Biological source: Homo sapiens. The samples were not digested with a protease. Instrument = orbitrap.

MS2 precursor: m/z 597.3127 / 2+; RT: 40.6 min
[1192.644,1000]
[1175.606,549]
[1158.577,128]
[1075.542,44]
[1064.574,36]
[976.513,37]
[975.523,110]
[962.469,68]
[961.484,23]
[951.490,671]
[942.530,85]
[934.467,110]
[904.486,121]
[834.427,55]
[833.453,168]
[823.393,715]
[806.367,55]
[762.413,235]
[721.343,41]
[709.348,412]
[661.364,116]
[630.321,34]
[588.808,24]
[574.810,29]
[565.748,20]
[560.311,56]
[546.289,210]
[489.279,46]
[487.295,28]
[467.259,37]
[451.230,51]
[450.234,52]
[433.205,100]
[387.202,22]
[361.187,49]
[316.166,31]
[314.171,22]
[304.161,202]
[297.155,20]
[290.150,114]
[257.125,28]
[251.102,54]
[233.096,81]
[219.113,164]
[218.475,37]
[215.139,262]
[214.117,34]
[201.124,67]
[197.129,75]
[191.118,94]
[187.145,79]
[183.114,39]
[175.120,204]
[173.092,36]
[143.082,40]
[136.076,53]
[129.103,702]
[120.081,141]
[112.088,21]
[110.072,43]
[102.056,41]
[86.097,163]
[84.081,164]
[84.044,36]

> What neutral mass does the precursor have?
Evaluating 2 × (m/z − 1.00728) gives 1192.611 Da.

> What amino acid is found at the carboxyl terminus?
Arginine, i.e. R.

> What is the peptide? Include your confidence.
{"EIKNYIEER": "99%"}

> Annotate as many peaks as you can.
84.044 -> E-H2O immonium, 84.081 -> K-NH3 immonium, 86.097 -> L/I immonium, 102.056 -> a1+, 112.088 -> R-NH3 immonium, 136.076 -> Y immonium, 175.120 -> y1+, 215.139 -> a2+, 304.161 -> y2+, 433.205 -> y3+, 467.259 -> b4-H2O+, 546.289 -> y4+, 630.321 -> b5-H2O+, 709.348 -> y5+, 806.367 -> y6-NH3+, 823.393 -> y6+, 934.467 -> y7-NH3+, 951.490 -> y7+, 1064.574 -> y8+

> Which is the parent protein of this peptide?
Guanine nucleotide-binding protein G(I)/G(S)/G(O) subunit gamma-11 (GNG11, P61952), residues 39 to 47.

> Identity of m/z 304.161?
The signal at m/z 304.161 is annotated y2+: the last 2 residues (ER), charge 1+.

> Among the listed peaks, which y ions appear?
y1, y2, y3, y4, y5, y6, y7 and y8.